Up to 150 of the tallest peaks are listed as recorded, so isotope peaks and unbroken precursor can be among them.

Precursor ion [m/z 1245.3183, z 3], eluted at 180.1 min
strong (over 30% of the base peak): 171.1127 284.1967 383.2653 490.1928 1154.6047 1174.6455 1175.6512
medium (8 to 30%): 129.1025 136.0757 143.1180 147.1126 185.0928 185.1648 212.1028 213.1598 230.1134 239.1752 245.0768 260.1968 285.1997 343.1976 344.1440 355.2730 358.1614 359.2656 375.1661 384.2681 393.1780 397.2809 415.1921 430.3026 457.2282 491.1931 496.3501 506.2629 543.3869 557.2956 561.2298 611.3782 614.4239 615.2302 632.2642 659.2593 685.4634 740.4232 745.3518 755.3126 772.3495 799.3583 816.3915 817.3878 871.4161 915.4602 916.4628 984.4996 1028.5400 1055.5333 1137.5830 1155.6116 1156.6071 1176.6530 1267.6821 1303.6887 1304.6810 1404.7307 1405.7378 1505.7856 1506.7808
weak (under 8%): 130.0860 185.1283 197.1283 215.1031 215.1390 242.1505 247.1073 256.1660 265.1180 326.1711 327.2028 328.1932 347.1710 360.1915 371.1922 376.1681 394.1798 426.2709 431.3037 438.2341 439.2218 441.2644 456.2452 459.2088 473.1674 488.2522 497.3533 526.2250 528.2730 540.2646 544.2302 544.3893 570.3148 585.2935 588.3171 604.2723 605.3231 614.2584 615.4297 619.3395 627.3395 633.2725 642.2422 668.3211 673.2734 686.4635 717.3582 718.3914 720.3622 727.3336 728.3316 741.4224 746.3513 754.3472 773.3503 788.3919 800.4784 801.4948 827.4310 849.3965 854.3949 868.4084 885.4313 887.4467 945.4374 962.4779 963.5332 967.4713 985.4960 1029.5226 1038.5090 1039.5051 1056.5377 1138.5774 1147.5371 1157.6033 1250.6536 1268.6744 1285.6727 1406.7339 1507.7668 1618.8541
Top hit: AVIVLDESNNVIYTQLVDEITTEPNYDAALAVLK (confidence 99%)
Mods: none; Molecular formula: C167H269N39O57; Calculated monoisotopic mass: 3732.9350 Da; Share of listed intensity explained: 73%; Bonds covered: 21 of 33; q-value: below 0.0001; Neutral mass: 3732.933 Da
Annotated peaks: y1-18 = 129.1025; y1-17 = 130.0860; imm. Y = 136.0757; a2 = 143.1180; y1 = 147.1126; b2 = 171.1127; int(AL) = 185.1283; int(VI-28) = 185.1648; int(IT-18) = 197.1283; int(PN) = 212.1028; int(VI) = 213.1598; int(VD) = 215.1031; int(IT) = 215.1390; int(TQ) = 230.1134; int(QL) = 242.1505; int(DE) = 245.0768; int(YT-18) = 247.1073; int(AAL) = 256.1660; y2 = 260.1968; int(YT) = 265.1180; b3 = 284.1967; b3 M+1 = 285.1997; int(NVI) = 327.2028; int(TQL) = 343.1976; int(VDE) = 344.1440; a4 = 355.2730; int(LDE) = 358.1614; y3 = 359.2656; int(DAAL) = 371.1922; int(PNY) = 375.1661; int(PNY) M+1 = 376.1681; b4 = 383.2653; b4 M+1 = 384.2681; int(YTQ) = 393.1780; int(YTQ) M+1 = 394.1798; int(LAVL) = 397.2809; int(SNNV) = 415.1921; y4 = 430.3026; y4 M+1 = 431.3037; int(QLVD) = 456.2452; int(VLDE) = 457.2282; int(DEIT) = 459.2088; int(PNYD) = 490.1928; int(PNYD) M+1 = 491.1931; b5 = 496.3501; b5 M+1 = 497.3533; int(IYTQ) = 506.2629; y5 = 543.3869; y5 M+1 = 544.3893; int(PNYDA) = 561.2298; b6 = 611.3782; y6 = 614.4239; y6 M+1 = 615.4297; int(PNYDAA) = 632.2642; int(PNYDAA) M+1 = 633.2725; y7 = 685.4634; y7 M+1 = 686.4635; b7 = 740.4232; b7 M+1 = 741.4224; b10-17 = 1038.5090; b10-17 M+1 = 1039.5051; b10 = 1055.5333; b10 M+1 = 1056.5377; b11-17 = 1137.5830; b11-17 M+1 = 1138.5774; b11 = 1154.6047; b11 M+1 = 1155.6116; b11 M+2 = 1156.6071; b11 M+3 = 1157.6033; y11 = 1174.6455; y11 M+1 = 1175.6512; y11 M+2 = 1176.6530; b12-17 = 1250.6536; b12 = 1267.6821; b12 M+1 = 1268.6744; y12-18 = 1285.6727; y12 = 1303.6887; y12 M+1 = 1304.6810; y13 = 1404.7307; y13 M+1 = 1405.7378; y13 M+2 = 1406.7339; y14 = 1505.7856; y14 M+1 = 1506.7808; y15 = 1618.8541

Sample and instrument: The study's record names Candida albicans and Proteus mirabilis HI4320. Sample details: strain: HI4320; medium: KBM cell culture medium; treatment: none (unconditioned medium); time: 5 h. enzyme=trypsin. Acquisition instrument: Q Exactive HF.